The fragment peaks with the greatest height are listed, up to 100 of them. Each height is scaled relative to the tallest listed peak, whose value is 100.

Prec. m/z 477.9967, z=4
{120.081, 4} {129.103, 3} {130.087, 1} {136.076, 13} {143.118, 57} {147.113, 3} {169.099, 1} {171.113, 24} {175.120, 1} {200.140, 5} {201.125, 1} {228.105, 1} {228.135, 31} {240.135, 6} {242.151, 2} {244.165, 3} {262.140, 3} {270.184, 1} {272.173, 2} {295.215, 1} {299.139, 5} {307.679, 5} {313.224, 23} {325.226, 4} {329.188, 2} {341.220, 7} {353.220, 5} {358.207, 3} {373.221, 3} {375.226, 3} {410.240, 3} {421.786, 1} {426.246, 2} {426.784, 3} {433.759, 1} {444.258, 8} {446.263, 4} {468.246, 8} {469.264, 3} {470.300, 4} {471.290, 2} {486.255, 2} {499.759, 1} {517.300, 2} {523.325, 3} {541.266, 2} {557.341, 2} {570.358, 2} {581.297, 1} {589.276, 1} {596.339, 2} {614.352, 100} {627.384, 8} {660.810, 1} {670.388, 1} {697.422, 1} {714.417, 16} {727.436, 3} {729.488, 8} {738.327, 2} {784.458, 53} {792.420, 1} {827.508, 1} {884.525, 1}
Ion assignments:
- 175.120: y1
- 272.173: y2
- 373.221: y3
- 444.258: y4
- 557.341: y5
- 670.388: y12++
- 426.246: y4-H2O
- 299.139: a2
- 120.081: imm F
- 136.076: imm Y
Match: YYDQDVHKGVFLATPR
Certainty: fairly confident
Modified residues: none
Elemental formula: C88H129N23O25
Theoretical neutral mass: 1907.9530 Da
Precursor mass error: +2.5 ppm
Share of listed intensity explained: 9%
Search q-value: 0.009
Source protein: Polyamine aminopropyltransferase (speE, Q6LWX0)
Protein positions: 261-276
Likely also present: AVGIPAAIDK (2+), giving y1 147.113, b2 171.113, b3 228.135, y2 262.140, b4 341.220, y3 375.226, y4 446.263, y5 517.300, y6 614.352, y7 727.436, y8 784.458

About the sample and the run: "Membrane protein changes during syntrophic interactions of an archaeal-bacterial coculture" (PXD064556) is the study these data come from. The study's record names Nitratidesulfovibrio vulgaris str. Hildenborough and Methanococcus maripaludis S2. Conditions of this sample: treatment: monoculture; material: whole cells; medium: CCMA medium, anaerobic, 37 °C; time: stationary phase. Proteolytic enzyme: trypsin. For these measurements the instrument was Orbitrap Exploris 480 and fragmentation was done by HCD.